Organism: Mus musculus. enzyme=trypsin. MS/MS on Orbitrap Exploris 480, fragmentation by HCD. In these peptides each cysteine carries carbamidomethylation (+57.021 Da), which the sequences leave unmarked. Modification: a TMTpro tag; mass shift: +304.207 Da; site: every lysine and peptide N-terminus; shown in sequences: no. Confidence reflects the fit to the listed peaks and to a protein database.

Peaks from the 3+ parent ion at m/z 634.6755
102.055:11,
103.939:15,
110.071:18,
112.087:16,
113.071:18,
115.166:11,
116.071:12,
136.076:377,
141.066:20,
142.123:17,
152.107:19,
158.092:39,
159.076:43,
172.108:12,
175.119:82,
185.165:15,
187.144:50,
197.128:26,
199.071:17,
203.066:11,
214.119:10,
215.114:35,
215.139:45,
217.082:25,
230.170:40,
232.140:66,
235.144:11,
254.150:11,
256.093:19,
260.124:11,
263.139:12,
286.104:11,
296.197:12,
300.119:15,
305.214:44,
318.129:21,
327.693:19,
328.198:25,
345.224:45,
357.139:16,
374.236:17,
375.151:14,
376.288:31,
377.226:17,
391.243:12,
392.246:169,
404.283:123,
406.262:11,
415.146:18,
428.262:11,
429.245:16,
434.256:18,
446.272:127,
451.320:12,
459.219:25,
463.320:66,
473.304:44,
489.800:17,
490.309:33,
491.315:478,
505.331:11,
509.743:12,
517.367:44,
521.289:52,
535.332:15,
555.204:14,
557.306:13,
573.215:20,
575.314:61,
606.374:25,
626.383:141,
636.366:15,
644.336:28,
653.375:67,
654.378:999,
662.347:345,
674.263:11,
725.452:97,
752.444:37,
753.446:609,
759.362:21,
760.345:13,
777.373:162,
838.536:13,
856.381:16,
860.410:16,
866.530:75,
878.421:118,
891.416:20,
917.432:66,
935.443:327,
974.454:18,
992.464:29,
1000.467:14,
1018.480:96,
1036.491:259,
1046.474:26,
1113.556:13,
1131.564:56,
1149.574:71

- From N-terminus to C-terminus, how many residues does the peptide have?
  The peptide is 15 residues long.

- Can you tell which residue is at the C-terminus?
  Arginine (R).

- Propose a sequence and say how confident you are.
  SVYVLTGTDSETLGR
Assignment confidence: 0.99
Runners-up: n/a

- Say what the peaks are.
  654.38 (b3) | 753.45 (b4) | 491.32 (b2) | 136.08 (imm. Y) | 662.35 (y6) | 935.44 (y9) | 1036.49 (y10) | 392.25 (b1) | 777.37 (y7) | 626.38 (a3) | 446.27 (y4) | 878.42 (y8) | 725.45 (a4) | 1018.48 (y10-H2O) | 175.12 (y1) | 866.53 (b5) | 1149.57 (y11) | 232.14 (y2) | 463.32 (a2) | 917.43 (y9-H2O) | 575.31 (y5) | 1131.56 (y11-H2O) | 187.14 (LT-CO internal) | 215.14 (LT internal) | 345.22 (y3) | 305.21 (whole tag) | 473.30 (b2-H2O) | 159.08 (TG internal) | 158.09 (y1-NH3) | 215.11 (y2-NH3) | 644.34 (y6-H2O) | 197.13 (LT-H2O internal) | 217.08 (TD internal) | 459.22 (y9-H2O++) | 328.20 (y3-NH3) | 318.13 (SET internal) | 759.36 (y7-H2O) | 141.07 (TG-H2O internal) | 199.07 (TD-H2O internal) | 429.25 (y4-NH3) | 860.41 (y8-H2O) | 112.09 (imm. R-NH3) | 636.37 (b3-H2O) | 300.12 (SET-H2O internal) | 375.15 (TGTD internal) | 760.35 (y7-NH3) | 838.54 (a5) | 557.31 (y5-H2O) | 263.14 (VY internal) | 509.74 (y10-H2O++) | 203.07 (DS internal) | 428.26 (y4-H2O) | 235.14 (VY-CO internal) | 260.12 (TGT internal) | 102.06 (imm. E)

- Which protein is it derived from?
  WD repeat- and FYVE domain-containing protein 4 (Wdfy4, E9Q2M9), residues 143 to 157.

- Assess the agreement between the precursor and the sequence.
  Computed m/z 634.6762, giving -1.0 ppm error.

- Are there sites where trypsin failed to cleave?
  No missed cleavages.

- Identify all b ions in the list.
  b1, b2, b3, b4 and b5.